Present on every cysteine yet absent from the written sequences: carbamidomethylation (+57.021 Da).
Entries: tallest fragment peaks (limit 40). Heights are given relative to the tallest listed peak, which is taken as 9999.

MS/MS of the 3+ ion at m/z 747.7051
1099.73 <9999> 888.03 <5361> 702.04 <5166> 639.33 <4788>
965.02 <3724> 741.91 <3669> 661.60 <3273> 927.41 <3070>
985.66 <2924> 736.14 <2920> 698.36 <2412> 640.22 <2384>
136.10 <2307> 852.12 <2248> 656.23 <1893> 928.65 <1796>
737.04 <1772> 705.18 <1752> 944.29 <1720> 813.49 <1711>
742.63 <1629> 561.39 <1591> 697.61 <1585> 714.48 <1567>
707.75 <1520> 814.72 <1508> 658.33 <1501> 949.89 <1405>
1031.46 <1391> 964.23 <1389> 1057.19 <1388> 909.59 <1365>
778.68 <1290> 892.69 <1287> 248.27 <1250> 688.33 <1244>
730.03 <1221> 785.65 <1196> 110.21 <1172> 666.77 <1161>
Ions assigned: 248.27 -> y2, 658.33 -> y6, 909.59 -> y8, 714.48 -> b6, 813.49 -> b7, 927.41 -> b8, 741.91 -> precursor-H2O 3+, 110.21 -> immonium H, 136.10 -> immonium Y
ID: INRDNTVNYELNHSVSHTK (prob. 90%)
Chemical formula: C94H149N31O33 | Mass error: +0.0 ppm | Matched intensity: 19% | Source protein: Flagellar M-ring protein (fliF, P57175) | Location: 350-368

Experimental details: Organism: Buchnera aphidicola str. APS (Acyrthosiphon pisum). Sample conditions: strain: APS (symbiont of Acyrthosiphon pisum); material: Buchnera cells isolated from pea aphids; host: Acyrthosiphon pisum line LSR1, 4th instar. Digest: trypsin. Spectra were acquired on Orbitrap Fusion. Fragment tolerance: 0.5 m/z.